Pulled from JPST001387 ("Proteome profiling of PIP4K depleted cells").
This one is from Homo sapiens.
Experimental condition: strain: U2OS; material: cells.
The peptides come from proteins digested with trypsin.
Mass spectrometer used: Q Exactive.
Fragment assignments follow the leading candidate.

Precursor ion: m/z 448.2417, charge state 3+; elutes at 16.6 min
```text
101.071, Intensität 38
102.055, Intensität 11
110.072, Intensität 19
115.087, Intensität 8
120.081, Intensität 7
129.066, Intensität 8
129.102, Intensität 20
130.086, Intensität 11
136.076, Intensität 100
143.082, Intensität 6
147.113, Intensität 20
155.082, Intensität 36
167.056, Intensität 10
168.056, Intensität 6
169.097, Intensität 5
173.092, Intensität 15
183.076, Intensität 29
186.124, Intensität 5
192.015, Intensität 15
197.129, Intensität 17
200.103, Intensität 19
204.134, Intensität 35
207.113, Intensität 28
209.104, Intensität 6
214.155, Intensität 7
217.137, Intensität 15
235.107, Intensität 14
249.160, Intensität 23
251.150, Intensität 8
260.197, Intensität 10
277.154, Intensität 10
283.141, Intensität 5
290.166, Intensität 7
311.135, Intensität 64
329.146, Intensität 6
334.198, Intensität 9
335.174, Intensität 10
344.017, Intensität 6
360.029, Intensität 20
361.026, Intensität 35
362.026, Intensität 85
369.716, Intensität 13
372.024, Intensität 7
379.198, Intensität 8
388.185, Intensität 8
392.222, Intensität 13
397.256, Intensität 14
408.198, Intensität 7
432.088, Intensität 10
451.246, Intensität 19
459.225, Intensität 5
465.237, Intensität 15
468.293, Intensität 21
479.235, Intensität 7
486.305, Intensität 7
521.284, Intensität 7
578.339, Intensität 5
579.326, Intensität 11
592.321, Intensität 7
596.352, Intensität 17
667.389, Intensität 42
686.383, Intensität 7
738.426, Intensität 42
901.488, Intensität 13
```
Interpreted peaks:
147.113  y1
260.197  y2
397.256  y3
468.293  y4
596.352  y5
667.389  y6
334.198  y6 2+
738.426  y7
369.716  y7 2+
901.488  y8
451.246  y8 2+
329.146  b3
129.102  y1-H2O
130.086  y1-NH3
579.326  y5-NH3
290.166  y5-NH3 2+
183.076  b2-H2O
311.135  b3-H2O
102.055  a1
173.092  a2
115.087  internal AA-CO
143.082  internal AA
200.103  internal AQ
207.113  internal YA-CO
209.104  internal AH
235.107  internal YA
249.160  internal LY-CO
251.150  internal HL
277.154  internal LY
408.198  internal AQAH
101.071  imm Q
110.072  imm H
136.076  imm Y
Matches:
  EAQLYAAQAHLK (confidence 0.99)
Explained intensity: 61%; Protein match: Nuclear autoantigenic sperm protein (NASP, P49321); Protein's organism: Homo sapiens; Observed mass: 1341.703 Da; Stretches of unproven order: E1-Q3